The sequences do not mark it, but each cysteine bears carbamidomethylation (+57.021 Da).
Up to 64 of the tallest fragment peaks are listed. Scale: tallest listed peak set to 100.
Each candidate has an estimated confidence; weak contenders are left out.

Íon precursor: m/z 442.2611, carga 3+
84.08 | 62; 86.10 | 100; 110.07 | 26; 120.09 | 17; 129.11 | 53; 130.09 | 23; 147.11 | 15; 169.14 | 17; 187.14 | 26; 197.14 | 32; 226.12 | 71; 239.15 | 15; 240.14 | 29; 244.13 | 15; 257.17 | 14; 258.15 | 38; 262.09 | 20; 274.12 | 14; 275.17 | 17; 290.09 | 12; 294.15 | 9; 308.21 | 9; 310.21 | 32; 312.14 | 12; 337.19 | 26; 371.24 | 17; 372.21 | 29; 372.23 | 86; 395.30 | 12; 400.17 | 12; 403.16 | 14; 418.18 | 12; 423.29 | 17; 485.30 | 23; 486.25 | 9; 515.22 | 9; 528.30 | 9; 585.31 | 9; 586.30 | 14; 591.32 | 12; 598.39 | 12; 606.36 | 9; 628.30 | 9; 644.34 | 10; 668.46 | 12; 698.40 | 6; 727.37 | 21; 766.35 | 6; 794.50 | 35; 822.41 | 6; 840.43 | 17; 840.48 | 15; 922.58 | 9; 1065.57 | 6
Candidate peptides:
- LCEKPVLLPQK | secure
Modified residues: only the fixed ones; Elemental formula: C60H105N15O16S; Calculated monoisotopic mass: 1323.7584 Da; Error: +2.3 ppm; Matched intensity: 31%; Backbone bonds with an ion: 10 of 10; Precursor neutral mass: 1323.761 Da; Residues whose order the peaks leave open: none
Assignments: 372.23 y3, 258.15 y2-NH3, 794.50 y7, 310.21 internal-PVL, 485.30 y4, 727.37 b6, 275.17 y2, 147.11 y1, 840.48 b7, 274.12 b2, 403.16 b3, 598.39 y5, 418.18 internal-CEK, 515.22 internal-CEKP, 606.36 y10^2, 628.30 b5

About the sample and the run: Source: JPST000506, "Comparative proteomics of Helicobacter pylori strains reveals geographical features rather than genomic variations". Sample details: organism: Helicobacter pylori. Protein cleavage by trypsin.